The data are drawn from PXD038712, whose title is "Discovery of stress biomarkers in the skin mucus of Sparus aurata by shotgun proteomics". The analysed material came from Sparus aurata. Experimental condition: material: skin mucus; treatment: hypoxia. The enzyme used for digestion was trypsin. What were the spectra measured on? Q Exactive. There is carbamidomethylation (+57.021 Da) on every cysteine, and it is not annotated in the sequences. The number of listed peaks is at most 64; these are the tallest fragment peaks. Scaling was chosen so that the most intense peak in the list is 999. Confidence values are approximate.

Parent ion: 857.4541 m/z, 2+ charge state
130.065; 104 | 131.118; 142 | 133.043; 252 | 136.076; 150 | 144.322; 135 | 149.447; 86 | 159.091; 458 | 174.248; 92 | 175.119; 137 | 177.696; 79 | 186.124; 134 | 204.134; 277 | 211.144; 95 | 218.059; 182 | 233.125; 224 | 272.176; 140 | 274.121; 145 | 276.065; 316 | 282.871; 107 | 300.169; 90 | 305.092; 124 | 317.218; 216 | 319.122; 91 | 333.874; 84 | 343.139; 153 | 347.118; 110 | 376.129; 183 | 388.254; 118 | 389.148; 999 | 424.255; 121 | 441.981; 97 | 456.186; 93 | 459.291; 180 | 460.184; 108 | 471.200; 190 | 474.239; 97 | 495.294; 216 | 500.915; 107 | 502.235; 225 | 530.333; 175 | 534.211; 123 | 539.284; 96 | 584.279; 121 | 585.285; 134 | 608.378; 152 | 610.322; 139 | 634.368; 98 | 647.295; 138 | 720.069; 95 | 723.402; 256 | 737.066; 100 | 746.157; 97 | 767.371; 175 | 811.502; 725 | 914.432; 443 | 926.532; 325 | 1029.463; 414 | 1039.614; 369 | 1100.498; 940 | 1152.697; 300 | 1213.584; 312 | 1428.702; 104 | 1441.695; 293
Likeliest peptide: ASGCWLLDPALAAALGK [very strong, 99%]
Modified residues: only the fixed ones
Monoisotopic mass: 1712.8920 Da
Explained intensity: 32%
Cleavages seen: 10 of 16
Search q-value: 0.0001
Organism: Sparus aurata
Stretches of unproven order: A1-C4, P9-L11, G16-K17
Matched peaks:
mz,ion
811.502,y9+
159.091,W immonium
1039.614,y11+
926.532,y10+
1152.697,y12+
204.134,y2+
133.043,C(cam) immonium
317.218,y3+
495.294,int(PALAAA)
376.129,b4+
459.291,y5+
530.333,y6+
186.124,y2-H2O+
305.092,int(SGC)
424.255,int(PALAA)
388.254,y4+